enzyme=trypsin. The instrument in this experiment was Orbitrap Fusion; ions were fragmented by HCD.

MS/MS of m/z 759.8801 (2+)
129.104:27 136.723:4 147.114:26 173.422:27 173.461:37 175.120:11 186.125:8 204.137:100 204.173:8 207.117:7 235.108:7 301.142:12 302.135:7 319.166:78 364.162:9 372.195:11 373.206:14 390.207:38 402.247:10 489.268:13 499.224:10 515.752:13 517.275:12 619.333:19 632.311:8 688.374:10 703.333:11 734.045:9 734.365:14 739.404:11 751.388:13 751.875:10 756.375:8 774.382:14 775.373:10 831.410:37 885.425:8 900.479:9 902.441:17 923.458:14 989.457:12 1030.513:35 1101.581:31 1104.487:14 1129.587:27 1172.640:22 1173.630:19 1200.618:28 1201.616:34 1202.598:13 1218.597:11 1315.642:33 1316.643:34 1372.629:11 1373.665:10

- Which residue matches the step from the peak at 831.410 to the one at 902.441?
  The residue matching the gap of 71.031 is alanine (A), residue mass 71.037.

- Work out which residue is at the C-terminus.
  Lysine, i.e. K.

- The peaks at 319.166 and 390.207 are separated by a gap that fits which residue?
  The spacing comes out at 71.041. That corresponds to alanine (A), residue mass 71.037.

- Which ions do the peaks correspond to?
  147.114 is y_1, 204.137 is y_2, 319.166 is y_3, 390.207 is y_4, 489.268 is y_5, 688.374 is y_7, 235.108 is b_2, 619.333 is b_5, 831.410 is b_7, 902.441 is b_8, 1030.513 is b_9, 515.752 is b_9^2, 1129.587 is b_10, 1200.618 is b_11, 1315.642 is b_12, 1372.629 is b_13, 129.104 is y_1-18, 186.125 is y_2-18, 302.135 is y_3-17, 372.195 is y_4-18, 885.425 is b_8-17, 207.117 is a_2, 1101.581 is a_10, 751.388 is p-17^2, 1201.616 is b_11 13C, 1316.643 is b_12 13C

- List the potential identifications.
  FSEVRPDAQVAN(+0.98)GK (0.99)

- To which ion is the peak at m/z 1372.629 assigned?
  The ion b_13 gives the peak at m/z 1372.629; it corresponds to the first 13 residues (FSEVRPDAQVANG), charge 1+.